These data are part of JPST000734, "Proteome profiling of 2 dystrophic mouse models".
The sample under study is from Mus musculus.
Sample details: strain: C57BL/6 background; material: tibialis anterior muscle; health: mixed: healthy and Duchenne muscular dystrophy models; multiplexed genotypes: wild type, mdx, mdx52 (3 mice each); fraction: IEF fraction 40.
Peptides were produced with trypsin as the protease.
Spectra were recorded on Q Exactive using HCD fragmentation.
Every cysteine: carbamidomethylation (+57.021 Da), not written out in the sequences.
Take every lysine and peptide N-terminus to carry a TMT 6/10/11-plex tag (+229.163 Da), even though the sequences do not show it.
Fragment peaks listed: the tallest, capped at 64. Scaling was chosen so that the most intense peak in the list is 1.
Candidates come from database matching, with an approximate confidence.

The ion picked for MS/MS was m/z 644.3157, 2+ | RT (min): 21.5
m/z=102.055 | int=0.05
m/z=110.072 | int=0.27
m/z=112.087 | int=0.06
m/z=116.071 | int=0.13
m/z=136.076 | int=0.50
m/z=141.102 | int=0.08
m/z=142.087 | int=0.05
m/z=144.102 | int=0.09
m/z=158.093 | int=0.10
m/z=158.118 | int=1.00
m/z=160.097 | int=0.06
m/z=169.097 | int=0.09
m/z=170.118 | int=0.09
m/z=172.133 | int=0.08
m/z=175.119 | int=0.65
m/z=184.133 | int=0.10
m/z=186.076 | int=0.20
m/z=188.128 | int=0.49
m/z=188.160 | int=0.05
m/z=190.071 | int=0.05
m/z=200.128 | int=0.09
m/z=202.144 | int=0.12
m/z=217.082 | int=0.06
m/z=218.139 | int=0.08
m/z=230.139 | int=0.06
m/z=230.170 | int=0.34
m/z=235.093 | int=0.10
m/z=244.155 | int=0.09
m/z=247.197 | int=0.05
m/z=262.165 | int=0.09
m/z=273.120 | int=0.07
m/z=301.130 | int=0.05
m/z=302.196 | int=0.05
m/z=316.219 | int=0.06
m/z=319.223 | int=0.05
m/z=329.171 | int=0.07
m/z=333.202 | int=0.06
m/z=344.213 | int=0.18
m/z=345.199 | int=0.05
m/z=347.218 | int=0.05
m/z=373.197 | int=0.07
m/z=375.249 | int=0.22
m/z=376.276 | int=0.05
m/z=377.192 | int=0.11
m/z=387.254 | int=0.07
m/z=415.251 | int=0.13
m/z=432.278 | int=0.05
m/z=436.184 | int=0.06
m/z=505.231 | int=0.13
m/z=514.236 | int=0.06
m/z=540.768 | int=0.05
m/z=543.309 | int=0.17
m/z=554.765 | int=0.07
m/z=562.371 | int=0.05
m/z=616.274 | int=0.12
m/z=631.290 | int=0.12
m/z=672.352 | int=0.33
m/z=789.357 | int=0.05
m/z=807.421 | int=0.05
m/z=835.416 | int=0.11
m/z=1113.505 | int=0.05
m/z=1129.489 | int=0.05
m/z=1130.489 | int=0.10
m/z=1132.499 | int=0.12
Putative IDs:
#1 NAQEYYDR [0.99]
Modifications: only the fixed ones
Formula: C53[13C]4H83N14[15N]O19
Backbone bonds with an ion: 6 of 7
Cleavage: one end was not made by the enzyme
Peaks accounted for: 175.119 [y1], 136.076 [Y immonium], 230.170 [tag ion], 672.352 [b4], 344.213 [b1], 543.309 [b3], 415.251 [b2], 616.274 [y4], 835.416 [b5], 158.093 [y1-NH3], 273.120 [y2-NH3], 387.254 [a2], 112.087 [R-NH3 immonium], 316.219 [a1], 436.184 [y3-NH3], 1113.505 [b7], 807.421 [a5], 102.055 [E immonium]